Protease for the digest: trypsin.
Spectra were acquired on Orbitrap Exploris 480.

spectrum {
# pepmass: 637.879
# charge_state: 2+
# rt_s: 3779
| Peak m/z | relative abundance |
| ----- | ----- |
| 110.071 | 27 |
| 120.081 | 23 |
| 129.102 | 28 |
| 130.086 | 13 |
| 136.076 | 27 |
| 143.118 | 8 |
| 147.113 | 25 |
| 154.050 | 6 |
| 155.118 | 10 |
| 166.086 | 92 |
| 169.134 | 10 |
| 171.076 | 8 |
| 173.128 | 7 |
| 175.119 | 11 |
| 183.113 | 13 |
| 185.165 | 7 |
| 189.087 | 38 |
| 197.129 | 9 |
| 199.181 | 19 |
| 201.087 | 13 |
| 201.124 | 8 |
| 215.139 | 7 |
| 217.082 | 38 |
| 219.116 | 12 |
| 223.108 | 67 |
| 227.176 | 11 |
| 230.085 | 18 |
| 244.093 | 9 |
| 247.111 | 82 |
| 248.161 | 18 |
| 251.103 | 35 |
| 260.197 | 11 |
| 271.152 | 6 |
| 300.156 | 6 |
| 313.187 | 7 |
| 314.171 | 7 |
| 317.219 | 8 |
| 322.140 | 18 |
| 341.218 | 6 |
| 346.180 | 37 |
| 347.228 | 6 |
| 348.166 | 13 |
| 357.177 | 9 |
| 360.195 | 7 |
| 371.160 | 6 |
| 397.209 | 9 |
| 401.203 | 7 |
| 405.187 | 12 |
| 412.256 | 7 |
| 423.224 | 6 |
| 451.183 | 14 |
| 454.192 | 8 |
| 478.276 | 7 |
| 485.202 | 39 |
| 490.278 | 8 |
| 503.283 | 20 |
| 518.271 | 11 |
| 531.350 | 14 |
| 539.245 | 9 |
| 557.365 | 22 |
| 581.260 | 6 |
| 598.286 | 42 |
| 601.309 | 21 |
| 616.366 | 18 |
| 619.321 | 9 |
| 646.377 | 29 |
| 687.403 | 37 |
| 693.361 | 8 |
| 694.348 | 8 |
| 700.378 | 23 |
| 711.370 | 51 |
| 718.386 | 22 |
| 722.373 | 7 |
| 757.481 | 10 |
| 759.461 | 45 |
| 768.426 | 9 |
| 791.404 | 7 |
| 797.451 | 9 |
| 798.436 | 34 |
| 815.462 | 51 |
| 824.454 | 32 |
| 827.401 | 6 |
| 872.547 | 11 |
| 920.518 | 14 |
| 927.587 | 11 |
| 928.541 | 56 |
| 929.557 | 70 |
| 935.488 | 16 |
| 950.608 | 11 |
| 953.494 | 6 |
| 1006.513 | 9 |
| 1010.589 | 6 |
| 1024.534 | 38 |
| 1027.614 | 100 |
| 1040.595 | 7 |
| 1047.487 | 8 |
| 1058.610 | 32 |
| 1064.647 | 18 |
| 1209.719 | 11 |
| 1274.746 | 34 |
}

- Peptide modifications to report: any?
  Yes. Mods: cyclisation to pyroglutamate on the N-terminus.

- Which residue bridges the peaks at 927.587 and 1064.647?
  The gap comes to 137.060. The residue that fits is histidine (H), residue mass 137.059.

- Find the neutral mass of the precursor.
  In daltons, 1273.743, from (m/z − 1.00728) × 2.

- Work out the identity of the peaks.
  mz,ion
110.071,imm(H)
129.102,y1-H2O
130.086,y1-NH3
147.113,y1
183.113,a2
248.161,y2
347.228,y3
348.166,b3
405.187,b4
490.278,a5
518.271,b5
557.365,y5
601.309,b6-H2O
619.321,b6
700.378,b7-H2O
718.386,b7
757.481,y7
927.587,y9
1064.647,y10
1274.746,precursor

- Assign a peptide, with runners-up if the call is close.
  [Gln->pyro-Glu]-QVHGLTVPLVTK
Match probability: 0.99